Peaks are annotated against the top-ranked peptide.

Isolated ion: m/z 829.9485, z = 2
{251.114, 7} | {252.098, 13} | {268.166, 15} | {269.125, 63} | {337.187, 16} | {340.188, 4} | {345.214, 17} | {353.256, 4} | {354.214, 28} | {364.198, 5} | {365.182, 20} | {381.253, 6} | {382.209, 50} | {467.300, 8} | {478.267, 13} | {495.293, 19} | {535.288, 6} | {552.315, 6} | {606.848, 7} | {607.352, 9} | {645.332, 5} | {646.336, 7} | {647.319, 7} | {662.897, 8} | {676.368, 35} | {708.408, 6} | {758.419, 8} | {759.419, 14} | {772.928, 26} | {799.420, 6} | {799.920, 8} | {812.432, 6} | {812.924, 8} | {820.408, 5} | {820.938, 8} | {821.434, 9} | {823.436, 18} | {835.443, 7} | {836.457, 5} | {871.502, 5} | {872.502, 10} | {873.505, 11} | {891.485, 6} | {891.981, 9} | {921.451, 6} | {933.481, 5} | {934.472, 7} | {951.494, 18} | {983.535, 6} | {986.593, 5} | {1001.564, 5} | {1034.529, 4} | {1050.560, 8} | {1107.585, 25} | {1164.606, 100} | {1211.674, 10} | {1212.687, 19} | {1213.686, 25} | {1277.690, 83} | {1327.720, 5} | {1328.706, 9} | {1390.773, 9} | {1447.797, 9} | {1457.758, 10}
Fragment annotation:
mz,ion
345.214,y3
676.368,y6
823.436,y7
951.494,y8
1050.560,y9
1107.585,y10
1164.606,y11
1277.690,y12
1390.773,y13
1447.797,y14
772.928,y15²⁺
269.125,b3
382.209,b4
495.293,b5
552.315,b6
708.408,b8
836.457,b9
983.535,b10
933.481,y8-H2O
934.472,y8-NH3
251.114,b3-H2O
252.098,b3-NH3
364.198,b4-H2O
365.182,b4-NH3
478.267,b5-NH3
535.288,b6-NH3
354.214,a4
467.300,a5
820.938,p-H2O²⁺
821.434,p-NH3²⁺
268.166,internal PGI
381.253,internal PGII
Possible peptides:
- NPGIIGGVQFPAYTPK (0.99)
Calculated mass: 1657.8828 Da | Explained intensity: 71% | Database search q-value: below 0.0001 | Protein's organism: Myxococcus xanthus | Observed mass: 1657.882 Da | Order not shown by the fragments: P11-Y13, T14-K16

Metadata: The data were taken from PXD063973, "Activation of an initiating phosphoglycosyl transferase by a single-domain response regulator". The sample derives from Myxococcus xanthus DK 1622. Cells grown exponentially in 1% CTT broth; whole-cell SLS lysis, trypsin digest and DIA, or biotin labelling, streptavidin pull-down and on-bead digest with DDA; nanoLC C18, Orbitrap Exploris 480, HCD. Recorded for this sample: strain: DK1622 background; material: cells. Cleavage enzyme: trypsin. The spectra come from Orbitrap Exploris 480, and fragmentation was by HCD.